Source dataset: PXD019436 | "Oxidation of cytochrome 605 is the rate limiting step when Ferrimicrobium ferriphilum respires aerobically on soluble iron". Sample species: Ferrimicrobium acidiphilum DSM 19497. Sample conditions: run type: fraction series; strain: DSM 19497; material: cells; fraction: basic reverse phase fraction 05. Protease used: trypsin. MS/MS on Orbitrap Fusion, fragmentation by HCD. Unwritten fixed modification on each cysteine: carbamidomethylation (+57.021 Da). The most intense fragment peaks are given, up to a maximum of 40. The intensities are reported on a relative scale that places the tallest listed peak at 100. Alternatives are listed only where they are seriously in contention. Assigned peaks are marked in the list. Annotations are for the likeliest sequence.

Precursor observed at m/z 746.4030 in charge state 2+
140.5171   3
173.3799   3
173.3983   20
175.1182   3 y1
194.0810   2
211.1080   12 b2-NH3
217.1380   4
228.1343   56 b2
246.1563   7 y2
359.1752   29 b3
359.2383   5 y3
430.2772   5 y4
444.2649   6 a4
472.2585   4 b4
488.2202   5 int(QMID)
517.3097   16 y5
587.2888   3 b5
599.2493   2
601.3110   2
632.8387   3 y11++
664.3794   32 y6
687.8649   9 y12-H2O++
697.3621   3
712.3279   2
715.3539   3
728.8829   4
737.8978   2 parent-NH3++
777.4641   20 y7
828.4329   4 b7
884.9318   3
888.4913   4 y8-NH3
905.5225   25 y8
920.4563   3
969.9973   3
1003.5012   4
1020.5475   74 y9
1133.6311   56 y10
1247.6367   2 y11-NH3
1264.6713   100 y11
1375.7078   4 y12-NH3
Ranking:
1. VQMIDQLFSAIAR [almost certain, 99%]
Modifications: none
Elemental formula: C66H110N18O19S
Theoretical neutral mass: 1490.7915 Da
Bonds covered: 11 of 12
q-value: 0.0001
Organism: Ferrimicrobium acidiphilum
Precursor neutral mass: 1490.791 Da
Order not fixed by the main ion series: V1-Q2